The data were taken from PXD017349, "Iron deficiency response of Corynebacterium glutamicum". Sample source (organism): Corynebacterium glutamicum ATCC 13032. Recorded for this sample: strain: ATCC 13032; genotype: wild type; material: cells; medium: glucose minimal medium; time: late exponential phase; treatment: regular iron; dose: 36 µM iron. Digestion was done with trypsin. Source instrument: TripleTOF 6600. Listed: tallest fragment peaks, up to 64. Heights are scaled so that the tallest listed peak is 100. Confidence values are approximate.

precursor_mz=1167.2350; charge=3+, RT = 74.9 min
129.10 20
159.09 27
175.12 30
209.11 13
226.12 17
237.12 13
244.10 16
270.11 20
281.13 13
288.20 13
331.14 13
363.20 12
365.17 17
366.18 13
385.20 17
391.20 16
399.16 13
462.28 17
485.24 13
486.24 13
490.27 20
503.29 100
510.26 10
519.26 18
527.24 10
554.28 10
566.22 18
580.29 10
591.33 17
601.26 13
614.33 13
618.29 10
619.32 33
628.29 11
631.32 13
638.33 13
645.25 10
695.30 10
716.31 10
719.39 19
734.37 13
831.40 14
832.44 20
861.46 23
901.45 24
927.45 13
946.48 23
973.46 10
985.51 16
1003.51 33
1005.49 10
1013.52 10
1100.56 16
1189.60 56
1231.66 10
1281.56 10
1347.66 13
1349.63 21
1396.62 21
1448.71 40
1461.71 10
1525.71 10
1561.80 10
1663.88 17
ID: NKPVGHVEPDWTYDQATLTGTWGNLTDSQLR (0.90)
Formula: C154H231N43O51
Error: +0.8 ppm
Share of listed intensity explained: 42%
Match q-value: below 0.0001
Species: Corynebacterium glutamicum
Precursor neutral mass: 3498.683 Da
Stretches of unproven order: N1-E8, P9-T17, G20-T21, L25-D27, S28-Q29
Peak assignments:
- 175.12: y1
- 288.20: y2
- 503.29: y4
- 832.44: y7
- 946.48: y8
- 1003.51: y9
- 1189.60: y10
- 1347.66: y12
- 1448.71: y13
- 1561.80: y14
- 861.46: b8
- 985.51: y9-18
- 226.12: b2-17
- 399.16: internal-PDW
- 490.27: internal-PVGHV
- 566.22: internal-DWTY
- 159.09: immonium W